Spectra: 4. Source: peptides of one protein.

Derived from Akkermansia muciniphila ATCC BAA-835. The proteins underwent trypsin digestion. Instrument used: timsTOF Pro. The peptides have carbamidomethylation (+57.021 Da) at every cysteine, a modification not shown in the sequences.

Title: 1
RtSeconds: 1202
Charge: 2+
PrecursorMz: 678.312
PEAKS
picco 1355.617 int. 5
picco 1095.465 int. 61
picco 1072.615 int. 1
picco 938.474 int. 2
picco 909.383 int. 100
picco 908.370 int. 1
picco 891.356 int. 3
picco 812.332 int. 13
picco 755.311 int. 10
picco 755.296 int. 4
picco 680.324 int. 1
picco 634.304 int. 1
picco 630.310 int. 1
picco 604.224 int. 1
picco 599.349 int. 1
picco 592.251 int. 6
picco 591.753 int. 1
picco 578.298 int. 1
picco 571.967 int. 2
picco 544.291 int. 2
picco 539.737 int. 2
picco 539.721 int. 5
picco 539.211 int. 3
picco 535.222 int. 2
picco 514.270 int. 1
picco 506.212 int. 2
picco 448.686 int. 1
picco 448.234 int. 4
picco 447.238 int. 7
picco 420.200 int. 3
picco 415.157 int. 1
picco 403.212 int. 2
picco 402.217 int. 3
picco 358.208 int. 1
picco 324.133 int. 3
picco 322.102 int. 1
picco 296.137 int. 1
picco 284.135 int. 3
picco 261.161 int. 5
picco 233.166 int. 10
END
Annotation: y8 909.38; y9 1095.47; y7 812.33; a2 233.17; y6 755.31; b3 447.24; y5 592.25; p 1355.62; b2 261.16; y9-17(2+) 539.72; y3 420.20; y4 535.22; b4 544.29
Putative peptide: FIWPGYGDNMR
Probability correct: 0.99

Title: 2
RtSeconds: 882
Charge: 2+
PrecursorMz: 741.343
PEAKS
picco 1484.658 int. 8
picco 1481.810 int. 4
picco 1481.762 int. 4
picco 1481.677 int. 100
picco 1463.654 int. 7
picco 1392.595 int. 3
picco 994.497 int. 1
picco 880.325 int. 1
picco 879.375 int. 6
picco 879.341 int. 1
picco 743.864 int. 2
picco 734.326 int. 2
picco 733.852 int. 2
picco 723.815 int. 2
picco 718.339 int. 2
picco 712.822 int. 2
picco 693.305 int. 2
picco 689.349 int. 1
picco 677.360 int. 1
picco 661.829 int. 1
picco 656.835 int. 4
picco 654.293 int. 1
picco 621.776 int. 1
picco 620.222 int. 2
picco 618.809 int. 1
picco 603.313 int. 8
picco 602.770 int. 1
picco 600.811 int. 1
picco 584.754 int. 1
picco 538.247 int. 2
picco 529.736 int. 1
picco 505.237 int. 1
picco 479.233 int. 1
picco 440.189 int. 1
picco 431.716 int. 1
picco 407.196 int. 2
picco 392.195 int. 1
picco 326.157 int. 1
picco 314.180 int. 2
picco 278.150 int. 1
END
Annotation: p 1481.68; y5 603.31; b8 879.38; y3 407.20; b6 693.31; y6 718.34; b10(2+) 538.25; y12(2+) 712.82; b8(2+) 440.19; b11(2+) 602.77; b10-17(2+) 529.74; y2 278.15
Putative peptide: GPTNHWADPVEMK
Probability correct: 0.99

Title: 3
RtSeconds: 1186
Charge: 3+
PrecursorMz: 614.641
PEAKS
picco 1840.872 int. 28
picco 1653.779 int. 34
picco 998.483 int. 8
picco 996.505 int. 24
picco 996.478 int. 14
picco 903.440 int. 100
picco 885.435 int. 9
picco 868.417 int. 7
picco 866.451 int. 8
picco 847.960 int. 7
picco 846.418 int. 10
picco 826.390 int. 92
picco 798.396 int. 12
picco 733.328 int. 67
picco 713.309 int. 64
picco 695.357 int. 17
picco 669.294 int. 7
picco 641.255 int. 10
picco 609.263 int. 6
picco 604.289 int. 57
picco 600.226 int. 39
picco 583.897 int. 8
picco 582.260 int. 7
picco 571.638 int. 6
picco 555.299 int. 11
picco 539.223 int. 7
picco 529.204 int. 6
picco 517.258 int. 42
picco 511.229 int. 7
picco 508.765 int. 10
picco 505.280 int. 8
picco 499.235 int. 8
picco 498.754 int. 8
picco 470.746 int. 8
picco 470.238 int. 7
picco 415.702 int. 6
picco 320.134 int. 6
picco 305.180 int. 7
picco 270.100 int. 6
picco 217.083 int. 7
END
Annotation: y9 903.44; b7 826.39; y7 733.33; b6 713.31; y6 604.29; y5 517.26; b5 600.23; b9 996.51; a7 798.40; b10(2+) 555.30; y8 846.42; y10(2+) 508.77; y9-18 885.44; b9(2+) 498.75; int. EHML 511.23; y3 305.18; b8(2+) 470.24
Putative peptide: MAEHMLLLGIESPDGTK
Probability correct: 0.99

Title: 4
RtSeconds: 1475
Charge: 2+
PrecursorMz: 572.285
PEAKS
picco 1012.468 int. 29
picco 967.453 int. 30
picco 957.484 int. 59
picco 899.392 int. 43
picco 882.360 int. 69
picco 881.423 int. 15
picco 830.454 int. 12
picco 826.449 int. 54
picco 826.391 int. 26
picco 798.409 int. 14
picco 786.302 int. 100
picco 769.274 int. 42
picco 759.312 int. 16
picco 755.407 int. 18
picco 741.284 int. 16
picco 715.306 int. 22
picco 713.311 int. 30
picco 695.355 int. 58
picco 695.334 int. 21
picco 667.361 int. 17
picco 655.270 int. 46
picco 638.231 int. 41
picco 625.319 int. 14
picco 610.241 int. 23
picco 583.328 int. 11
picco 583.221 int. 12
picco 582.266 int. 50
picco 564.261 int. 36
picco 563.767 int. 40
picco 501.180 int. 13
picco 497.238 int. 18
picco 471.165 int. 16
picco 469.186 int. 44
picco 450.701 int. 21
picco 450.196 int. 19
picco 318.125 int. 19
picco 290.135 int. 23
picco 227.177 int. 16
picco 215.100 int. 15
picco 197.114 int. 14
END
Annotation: b6 786.30; y8 957.48; y7 826.45; int. MAEH 469.19; b7 899.39; p-17(2+) 563.77; b8 1012.47; b7(2+)+i 450.70; b2 318.13; b7(2+) 450.20; y6 755.41
Putative peptide: WMAEHMLLL
Probability correct: 0.99

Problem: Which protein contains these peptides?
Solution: Phosphoenolpyruvate carboxykinase [GTP] (pckG, B2URF0).

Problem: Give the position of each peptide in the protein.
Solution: GPTNHWADPVEMK (86-98), WMAEHMLLL (246-254), MAEHMLLLGIESPDGTK (247-263), FIWPGYGDNMR (512-522).

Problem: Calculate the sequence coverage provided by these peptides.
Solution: In residues: 42 of 608, or 7%.